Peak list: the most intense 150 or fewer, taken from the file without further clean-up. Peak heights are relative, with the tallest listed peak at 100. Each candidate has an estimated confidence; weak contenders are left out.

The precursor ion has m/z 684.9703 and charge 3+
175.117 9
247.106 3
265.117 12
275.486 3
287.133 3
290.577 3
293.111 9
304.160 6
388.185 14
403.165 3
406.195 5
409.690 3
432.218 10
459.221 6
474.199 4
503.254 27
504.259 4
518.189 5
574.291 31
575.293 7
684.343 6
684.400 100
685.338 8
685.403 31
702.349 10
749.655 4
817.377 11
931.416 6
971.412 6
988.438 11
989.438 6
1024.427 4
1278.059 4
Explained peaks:
175.117  y1 +R
304.160  y2 +E
432.218  y3 +Q
503.254  y4 +A
574.291  y5 +A
702.349  y6 +Q
817.377  y7 +D
931.416  y8 +N
988.438  y9 +G
293.111  b2 +EY
406.195  b3 +I
287.133  y2-NH3
971.412  y9-NH3
388.185  b3-H2O
459.221  b4-H2O
265.117  a2
403.165  internal-C(cam)LE
474.199  internal-AC(cam)LE
518.189  internal-C(cam)LED
504.259  y4 isotope
575.293  y5 isotope
989.438  y9 isotope
Proposed peptides:
1) EYIAC(cam)LEDAGNDQAAQER: almost certain
Modifications: carbamidomethylation on C5 | Formula: C83H129N25O34S | Monoisotopic mass: 2051.8854 Da | Bonds covered: 11 of 17 | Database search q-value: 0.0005 | Measured neutral mass: 2051.889 Da | Stretches of unproven order: E1-Y2, A4-A9

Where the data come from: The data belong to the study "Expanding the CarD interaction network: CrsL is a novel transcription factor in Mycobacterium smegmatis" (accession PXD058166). Species: Mycolicibacterium smegmatis. Conditions of this sample: material: cells; genotype: CarD-FLAG; treatment: anhydrotetracycline induction; dose: 1 ng/mL anhydrotetracycline; time: stationary phase (24 h); medium: Middlebrook 7H9 with 0.2% glycerol and 0.05% Tween 80; extract: anti-FLAG immunoprecipitation eluate. Proteins were proteolysed with trypsin. Instrument = Orbitrap Fusion Lumos; fragmentation = HCD.